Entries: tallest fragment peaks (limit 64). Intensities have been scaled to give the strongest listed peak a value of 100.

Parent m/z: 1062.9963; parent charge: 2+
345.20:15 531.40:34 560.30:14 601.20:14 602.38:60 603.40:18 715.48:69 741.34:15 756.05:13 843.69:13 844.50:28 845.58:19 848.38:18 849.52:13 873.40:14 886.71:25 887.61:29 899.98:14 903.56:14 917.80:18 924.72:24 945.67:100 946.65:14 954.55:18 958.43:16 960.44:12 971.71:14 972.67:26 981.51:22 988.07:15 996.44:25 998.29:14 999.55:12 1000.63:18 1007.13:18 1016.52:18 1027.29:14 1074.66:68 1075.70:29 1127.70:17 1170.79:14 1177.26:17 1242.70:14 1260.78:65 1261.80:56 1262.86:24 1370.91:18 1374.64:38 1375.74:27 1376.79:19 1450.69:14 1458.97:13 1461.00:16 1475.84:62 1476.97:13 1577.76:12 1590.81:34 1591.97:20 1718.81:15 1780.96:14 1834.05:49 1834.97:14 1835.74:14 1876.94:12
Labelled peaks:
  345.20 y3
  531.40 y5
  602.38 y6
  715.48 y7
  844.50 y8
  945.67 y9
  1074.66 y10
  1260.78 y11
  1374.64 y12
  1475.84 y13
  1590.81 y14
  1718.81 y15
  1834.05 y16
  917.80 y16(2+)
  981.51 y17(2+)
  1780.96 b15
  1242.70 y11-18
  972.67 y17-18(2+)
  848.38 b7-17
  1577.76 b13-17
  1876.94 b16-17
  603.40 y6+i
  845.58 y8+i
  849.52 b7-17+i
  946.65 y9+i
  1075.70 y10+i
  1261.80 y11+i
  1375.74 y12+i
  1476.97 y13+i
  1591.97 y14+i
  1834.97 y16+i
First choice: YQN(+0.98)QDTNWETELASVLGR [likely]; alternatively YQNQ(+0.98)DTNWETELASVLGR [long shot]
The peaks do not settle the modification site.
Organism: Mesomycoplasma hyopneumoniae

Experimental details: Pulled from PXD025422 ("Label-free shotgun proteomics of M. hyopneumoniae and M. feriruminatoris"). Organisms in this study: Mesomycoplasma hyopneumoniae 232 and Mycoplasma feriruminatoris. Recorded for this sample: strain: 232; material: cells; medium: Hayflick medium without glucose with 0.5% sodium pyruvate; time: 48 h growth. Protein digestion was performed with trypsin. Setup: LTQ Orbitrap Velos, CID. Fragments were measured at unit resolution, so match them within 0.5 m/z.